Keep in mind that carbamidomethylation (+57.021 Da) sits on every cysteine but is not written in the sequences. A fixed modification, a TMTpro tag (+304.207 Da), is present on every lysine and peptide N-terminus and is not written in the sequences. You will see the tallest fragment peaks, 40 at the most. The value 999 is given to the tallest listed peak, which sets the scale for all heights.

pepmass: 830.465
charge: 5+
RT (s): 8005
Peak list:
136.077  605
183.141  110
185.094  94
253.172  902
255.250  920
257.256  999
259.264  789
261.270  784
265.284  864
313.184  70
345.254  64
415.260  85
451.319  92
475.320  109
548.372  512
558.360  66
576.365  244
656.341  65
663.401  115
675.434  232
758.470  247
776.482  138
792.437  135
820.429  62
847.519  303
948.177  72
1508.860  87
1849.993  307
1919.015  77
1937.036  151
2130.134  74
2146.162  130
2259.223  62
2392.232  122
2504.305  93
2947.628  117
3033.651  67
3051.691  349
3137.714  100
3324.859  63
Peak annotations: 451.319 y1, 548.372 y2, 663.401 y3, 792.437 y4, 3051.691 y22, 475.320 b2, 576.365 b3, 675.434 b4, 776.482 b5, 847.519 b6, 3033.651 y22-H2O, 558.360 b3-H2O, 758.470 b5-H2O, 136.077 immonium Y
Possible sequences:
* GITVTAYSPLGSPNRPWAKPEDPSLLEDPK 0.90
Formula: C170[13C]21H302N40[15N]6O55
Monoisotopic mass: 4147.2775 Da
Explained intensity: 31%
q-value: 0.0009
Protein: Aldose reductase-related protein 2 (AKR1B8, O08782)
Location: 204-233
Observed mass: 4147.289 Da

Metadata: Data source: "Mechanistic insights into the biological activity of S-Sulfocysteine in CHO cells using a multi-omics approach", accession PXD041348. The sample originates from Cricetulus griseus. Recorded for this sample: run type: fraction series; strain: CHO-K1 GS; material: cells; extract: tryptic peptides, high pH reversed-phase fraction; fraction: fraction 4. The digesting enzyme was trypsin. Acquisition was done on timsTOF Pro.